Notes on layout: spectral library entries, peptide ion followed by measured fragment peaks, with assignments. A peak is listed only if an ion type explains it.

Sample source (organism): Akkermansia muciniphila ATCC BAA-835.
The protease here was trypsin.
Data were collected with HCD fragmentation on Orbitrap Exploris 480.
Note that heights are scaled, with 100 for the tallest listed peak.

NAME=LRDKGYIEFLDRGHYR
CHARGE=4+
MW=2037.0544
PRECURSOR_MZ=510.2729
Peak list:
786.366	3 [y6-NH3]
763.376	5 [y12++]
735.374	6 [y11++ isotope]
734.872	5 [y11++]
733.400	20 [b6]
705.406	8 [a6]
653.338	41 [y10++]
645.321	3 [y10-NH3++ isotope]
644.824	3 [y10-NH3++]
644.337	3 [y10-H2O++]
596.797	100 [y9++]
587.795	16 [y9-H2O++]
570.341	8 [b5]
552.322	3 [b5-H2O]
532.274	55 [y8++]
524.263	4 [y8-NH3++ isotope]
523.764	4 [y8-NH3++]
513.315	10 [b4]
506.267	15 [parent-NH3++++ isotope]
506.018	11 [parent-NH3++++]
505.768	7 [parent-H2O++++]
458.741	12 [y7++]
423.748	5 [b7++]
402.198	3 [y6++]
385.219	4 [b3]
367.203	11 [b6++]
344.686	18 [y5++]
285.672	3 [b5++]
277.161	3 [b5-NH3++]
276.667	5 [b5-H2O++]
175.119	11 [y1]
136.076	22 [immonium Y]
120.081	5 [immonium F]
110.071	6 [immonium H]
Assignment confidence: 0.99